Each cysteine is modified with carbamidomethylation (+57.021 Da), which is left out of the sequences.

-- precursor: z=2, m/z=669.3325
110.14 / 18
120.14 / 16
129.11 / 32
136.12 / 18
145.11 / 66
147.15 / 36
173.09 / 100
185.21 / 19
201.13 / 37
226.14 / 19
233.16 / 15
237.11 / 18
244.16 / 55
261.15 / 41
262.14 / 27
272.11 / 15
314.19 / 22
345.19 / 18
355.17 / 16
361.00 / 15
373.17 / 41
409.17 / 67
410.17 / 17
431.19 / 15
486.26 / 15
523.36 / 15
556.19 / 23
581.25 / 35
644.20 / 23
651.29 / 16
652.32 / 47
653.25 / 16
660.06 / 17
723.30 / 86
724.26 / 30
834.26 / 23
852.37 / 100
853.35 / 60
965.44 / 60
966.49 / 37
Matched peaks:
- y(1) +K, 147.15
- y(3) +YV, 409.17
- y(5) +GD, 581.25
- y(6) +A, 652.32
- y(7) +A, 723.30
- y(8) +E, 852.37
- y(9) +L, 965.44
- b(2) +TA, 173.09
- b(3) +A, 244.16
- b(4) +E, 373.17
- b(5) +L, 486.26
- y(1)-H2O, 129.11
- b(3)-H2O, 226.14
- b(4)-H2O, 355.17
- a(2), 145.11
- a(4), 345.19
- immonium Y, 136.12
- y(3) isotope, 410.17
- y(6) isotope, 653.25
- y(7) isotope, 724.26
- y(8) isotope, 853.35
- y(9) isotope, 966.49
Top candidate: TAAELEAAGDYVK [0.99]
Monoisotopic mass: 1336.6511 Da; Mass error: -0.5 ppm; Intensity explained: 72%; Bond coverage: 9 of 12; Source protein: SH2 domain-containing protein 3C (Sh2d3c, Q9QZS8); Location: 168-180; Neutral mass: 1336.650 Da; Stretches of unproven order: T1-A2, G9-D10, Y11-V12

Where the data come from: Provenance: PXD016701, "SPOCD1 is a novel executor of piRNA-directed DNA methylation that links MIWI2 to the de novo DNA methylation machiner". Material from Mus musculus was analysed. The study asks how the piRNA-guided protein MIWI2 directs de novo DNA methylation of young transposable elements in male foetal germ cells. Anti-HA affinity purifications from foetal testes of mice carrying HA-tagged SPOCD1 were compared with the same purification from wild-type testes to find SPOCD1-associated proteins, with lysates treated with benzonase. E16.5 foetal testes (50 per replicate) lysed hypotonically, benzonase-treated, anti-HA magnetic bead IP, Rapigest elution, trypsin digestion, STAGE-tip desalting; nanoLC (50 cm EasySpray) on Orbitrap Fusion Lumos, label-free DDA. Experimental condition: material: foetal testis; time: embryonic day 16.5; genotype: wild type; treatment: benzonase; extract: anti-HA immunoprecipitation. The peptides result from digestion with trypsin. Spectra were recorded on Orbitrap Fusion Lumos using HCD fragmentation. Fragment m/z values are accurate only to about 0.5.